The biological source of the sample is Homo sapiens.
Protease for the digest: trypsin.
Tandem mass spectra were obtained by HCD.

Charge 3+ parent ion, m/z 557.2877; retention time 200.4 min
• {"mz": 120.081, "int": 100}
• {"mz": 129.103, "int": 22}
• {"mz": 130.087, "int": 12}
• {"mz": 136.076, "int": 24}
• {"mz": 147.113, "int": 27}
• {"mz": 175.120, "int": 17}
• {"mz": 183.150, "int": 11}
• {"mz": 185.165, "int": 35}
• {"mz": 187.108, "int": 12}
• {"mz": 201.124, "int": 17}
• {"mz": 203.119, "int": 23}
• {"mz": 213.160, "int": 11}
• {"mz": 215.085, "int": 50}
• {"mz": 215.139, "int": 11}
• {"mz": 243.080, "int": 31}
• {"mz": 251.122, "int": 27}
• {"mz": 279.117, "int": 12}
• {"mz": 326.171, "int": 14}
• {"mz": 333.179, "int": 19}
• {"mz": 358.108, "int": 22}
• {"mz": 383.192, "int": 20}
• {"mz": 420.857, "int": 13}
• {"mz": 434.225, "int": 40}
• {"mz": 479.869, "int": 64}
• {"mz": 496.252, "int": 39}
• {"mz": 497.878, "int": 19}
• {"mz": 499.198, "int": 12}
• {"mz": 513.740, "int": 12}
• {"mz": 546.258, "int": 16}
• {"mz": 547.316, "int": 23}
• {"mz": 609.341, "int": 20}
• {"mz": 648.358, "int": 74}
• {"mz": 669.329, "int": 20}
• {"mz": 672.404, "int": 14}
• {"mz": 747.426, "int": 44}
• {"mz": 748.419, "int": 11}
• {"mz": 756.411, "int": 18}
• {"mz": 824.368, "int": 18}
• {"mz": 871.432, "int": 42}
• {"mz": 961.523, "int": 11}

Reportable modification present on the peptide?
The answer is no.

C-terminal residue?
Lysine (K)

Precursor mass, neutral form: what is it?
The value is 1668.841 Da, the product of (m/z − 1.00728) and 3.

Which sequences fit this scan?
FMYGPLDVVTLTGEK (very strong)

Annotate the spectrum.
y1 at 147.113 | y3 at 333.179 | y4 at 434.225 | y5 at 547.316 | y6 at 648.358 | y7 at 747.426 | y9 at 961.523 | b2 at 279.117 | b4 at 499.198 | b7 at 824.368 | y1-H2O at 129.103 | y1-NH3 at 130.087 | a2 at 251.122 | VT internal at 201.124 | TL internal at 215.139 | PLD internal at 326.171 | GPLD internal at 383.192 | immonium F at 120.081 | immonium Y at 136.076

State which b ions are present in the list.
b2, b4 and b7.

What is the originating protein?
Membrane-associated phosphatidylinositol transfer protein 1 (PITPNM1, O00562), residues 939 to 953.